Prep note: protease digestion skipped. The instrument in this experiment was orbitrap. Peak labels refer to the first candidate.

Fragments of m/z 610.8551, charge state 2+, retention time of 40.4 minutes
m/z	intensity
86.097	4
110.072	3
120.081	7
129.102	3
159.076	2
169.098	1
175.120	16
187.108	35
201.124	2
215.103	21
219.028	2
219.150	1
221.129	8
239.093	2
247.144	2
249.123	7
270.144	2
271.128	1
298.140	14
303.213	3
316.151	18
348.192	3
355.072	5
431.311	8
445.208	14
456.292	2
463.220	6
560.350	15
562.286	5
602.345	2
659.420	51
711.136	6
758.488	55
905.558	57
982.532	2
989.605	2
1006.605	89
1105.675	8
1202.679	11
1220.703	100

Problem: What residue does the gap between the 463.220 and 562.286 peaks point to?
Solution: Gap of 99.066 observed, consistent with residue mass 99.068 for valine (V).

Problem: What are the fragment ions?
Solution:
y1	175.120
y2	303.213
y3	431.311
y4	560.350
y5	659.420
y6	758.488
y7	905.558
y8	1006.605
y9	1105.675
b2	215.103
b3	316.151
b4	463.220
b5	562.286
b3-H2O	298.140
b4-H2O	445.208
a2	187.108
precursor-NH3++	602.345
precursor	1220.703
internal VT	201.124
internal FV-CO	219.150
internal TF-CO	221.129
internal FV	247.144
internal TF	249.123
internal VTF	348.192
immonium F	120.081

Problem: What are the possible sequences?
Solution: {"DVTFVVEKKR": "very high"}